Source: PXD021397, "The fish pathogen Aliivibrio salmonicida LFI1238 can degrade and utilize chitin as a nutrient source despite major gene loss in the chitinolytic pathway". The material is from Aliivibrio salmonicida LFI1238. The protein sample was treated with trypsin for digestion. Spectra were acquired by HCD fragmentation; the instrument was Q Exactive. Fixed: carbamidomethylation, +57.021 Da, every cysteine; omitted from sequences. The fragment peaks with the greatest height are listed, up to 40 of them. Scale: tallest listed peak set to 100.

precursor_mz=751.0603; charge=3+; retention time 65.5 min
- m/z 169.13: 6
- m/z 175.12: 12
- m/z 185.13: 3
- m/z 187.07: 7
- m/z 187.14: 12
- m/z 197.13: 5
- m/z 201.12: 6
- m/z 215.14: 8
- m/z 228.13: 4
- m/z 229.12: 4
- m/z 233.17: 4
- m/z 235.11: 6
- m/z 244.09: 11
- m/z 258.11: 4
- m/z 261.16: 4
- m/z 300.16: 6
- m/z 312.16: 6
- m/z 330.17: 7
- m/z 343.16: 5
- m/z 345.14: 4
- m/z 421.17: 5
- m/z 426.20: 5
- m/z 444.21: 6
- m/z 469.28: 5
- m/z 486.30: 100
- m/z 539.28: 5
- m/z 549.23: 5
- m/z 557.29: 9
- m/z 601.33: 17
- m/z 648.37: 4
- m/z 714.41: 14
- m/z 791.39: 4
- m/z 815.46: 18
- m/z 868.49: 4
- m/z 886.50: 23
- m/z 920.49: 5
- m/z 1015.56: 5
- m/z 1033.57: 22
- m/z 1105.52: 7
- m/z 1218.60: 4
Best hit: ITDAGVYAADQLFATLDPTLR (almost certain, 99%)
PTMs: none | Precursor mass error: +2.6 ppm | Share of listed intensity explained: 90% | Bond coverage: 12 of 20 | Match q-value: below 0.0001 | Source protein: GTPase HflX (hflX, B6EMQ6) | Residues whose order the peaks leave open: I1-T2, A4-V6, Y7-A8, A9-Q11, P18-L20
Identified fragments: 175.12: y1+, 486.30: y4+, 601.33: y5+, 714.41: y6+, 815.46: y7+, 886.50: y8+, 1033.57: y9+, 215.14: b2+, 330.17: b3+, 557.29: b6+, 791.39: b8+, 1105.52: b11+, 1218.60: b12+, 469.28: y4-NH3+, 868.49: y8-H2O+, 1015.56: y9-H2O+, 197.13: b2-H2O+, 312.16: b3-H2O+, 539.28: b6-H2O+, 187.14: a2+, 187.07: int DA, 201.12: int LD-CO, 228.13: int AGV, 229.12: int LD, 233.17: int LF-CO, 235.11: int YA, 244.09: int DQ, 258.11: int AAD, 261.16: int LF, 343.16: int DAGV, 345.14: int TDAG, 421.17: int YAAD